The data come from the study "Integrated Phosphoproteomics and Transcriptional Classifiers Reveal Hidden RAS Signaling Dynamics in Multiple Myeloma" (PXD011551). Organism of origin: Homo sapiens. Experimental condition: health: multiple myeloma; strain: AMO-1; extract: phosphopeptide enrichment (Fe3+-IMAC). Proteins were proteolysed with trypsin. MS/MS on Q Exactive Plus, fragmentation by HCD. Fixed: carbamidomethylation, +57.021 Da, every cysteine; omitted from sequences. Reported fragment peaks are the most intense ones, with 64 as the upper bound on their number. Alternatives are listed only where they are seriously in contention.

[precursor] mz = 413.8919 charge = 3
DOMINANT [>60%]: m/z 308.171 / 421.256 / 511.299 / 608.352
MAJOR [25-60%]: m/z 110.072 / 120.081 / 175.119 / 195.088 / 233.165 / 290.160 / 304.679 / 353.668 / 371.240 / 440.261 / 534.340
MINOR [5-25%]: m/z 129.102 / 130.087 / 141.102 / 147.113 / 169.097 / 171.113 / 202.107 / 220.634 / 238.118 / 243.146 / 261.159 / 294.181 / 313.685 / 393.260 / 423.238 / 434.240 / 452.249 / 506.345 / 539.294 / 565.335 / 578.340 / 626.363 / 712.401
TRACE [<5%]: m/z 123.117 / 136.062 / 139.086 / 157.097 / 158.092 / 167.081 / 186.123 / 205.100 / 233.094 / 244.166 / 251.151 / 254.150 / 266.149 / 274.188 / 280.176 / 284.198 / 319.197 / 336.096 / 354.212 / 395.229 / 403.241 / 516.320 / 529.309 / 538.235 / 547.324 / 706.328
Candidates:
1. HGLLLPAS(ph)PVR	confident, 99%
Mass error: +0.2 ppm | Backbone bonds with an ion: 8 of 10 | Protein match: PPP2R1A-PPP2R2A-interacting phosphatase regulator 1 (PABIR1, Q96E09) | Position in protein: 69-79 | Taxon: Homo sapiens | Observed mass: 1238.654 Da | Order not fixed by the main ion series: H1-G2, P6-A7
Peak identities:
y1 +R	175.119
y2 +V	274.188
y3 +P	371.240
y3 2+	186.123
y4 +S(ph)	538.235
y6 +PA	706.328
y6 2+	353.668
b2 +HG	195.088
b3 +L	308.171
b4 +L	421.256
b5 +L	534.340
y1-NH3	158.092
y3-NH3	354.212
y4-H3PO4	440.261
y4-H3PO4 2+	220.634
y5-H3PO4	511.299
y6-H3PO4	608.352
y6-H3PO4 2+	304.679
b3-H2O	290.160
b4-H2O	403.241
a3	280.176
a4	393.260
a5	506.345
internal-PA-CO	141.102
internal-PA	169.097
internal-GL	171.113
internal-GLL	284.198
internal-PAS(ph)	336.096
immonium H	110.072